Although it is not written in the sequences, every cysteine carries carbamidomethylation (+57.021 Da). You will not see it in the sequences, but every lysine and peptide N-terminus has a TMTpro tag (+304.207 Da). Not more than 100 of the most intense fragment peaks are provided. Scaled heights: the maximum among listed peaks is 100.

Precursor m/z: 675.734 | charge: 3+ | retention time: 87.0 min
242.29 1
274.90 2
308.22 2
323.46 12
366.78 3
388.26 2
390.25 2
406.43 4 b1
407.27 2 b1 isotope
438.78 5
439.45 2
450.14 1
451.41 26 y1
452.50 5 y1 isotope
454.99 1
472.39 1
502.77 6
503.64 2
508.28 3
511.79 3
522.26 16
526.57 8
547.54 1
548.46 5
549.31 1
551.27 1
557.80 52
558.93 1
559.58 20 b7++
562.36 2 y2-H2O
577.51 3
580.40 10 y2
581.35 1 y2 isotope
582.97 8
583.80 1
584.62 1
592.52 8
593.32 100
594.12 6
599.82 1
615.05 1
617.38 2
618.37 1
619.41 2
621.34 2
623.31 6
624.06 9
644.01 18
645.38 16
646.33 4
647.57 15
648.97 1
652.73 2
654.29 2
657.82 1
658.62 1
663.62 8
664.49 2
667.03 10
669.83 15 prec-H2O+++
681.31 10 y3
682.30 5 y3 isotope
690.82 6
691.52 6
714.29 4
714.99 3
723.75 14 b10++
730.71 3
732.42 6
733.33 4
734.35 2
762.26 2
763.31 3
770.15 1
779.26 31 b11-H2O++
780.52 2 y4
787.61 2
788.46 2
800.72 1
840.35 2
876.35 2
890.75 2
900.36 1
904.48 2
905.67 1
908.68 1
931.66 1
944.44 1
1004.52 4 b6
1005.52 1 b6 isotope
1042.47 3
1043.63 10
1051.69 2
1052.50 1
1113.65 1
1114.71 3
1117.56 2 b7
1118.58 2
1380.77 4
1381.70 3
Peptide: TPPYLQLQVTEK (prob. 90%)
Modified residues: only the fixed ones
Formula: C81[13C]14H155N17[15N]4O26
Calculated monoisotopic mass: 2024.1803 Da
Intensity explained: 25%
Backbone bonds with an ion: 7 of 11
Residues the ladder does not order: P2-Q6

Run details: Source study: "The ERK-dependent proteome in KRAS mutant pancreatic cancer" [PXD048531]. The sample material stems from Homo sapiens. The study maps ERK-dependent protein and phosphosite changes in KRAS mutant pancreatic cancer cell lines treated with the selective ERK1/2 inhibitor SCH772984 or DMSO for 1 and 24 h. Each cell line forms one TMTpro 16-plex set (quadruplicates per condition and time), fractionated by high-pH reversed phase and analysed for global proteome and Fe-NTA/TiO2-enriched phosphoproteome. The digest was prepared with trypsin. For these measurements the instrument was Orbitrap Fusion Lumos and fragmentation was done by CID. Fragment tolerance: 0.5 m/z.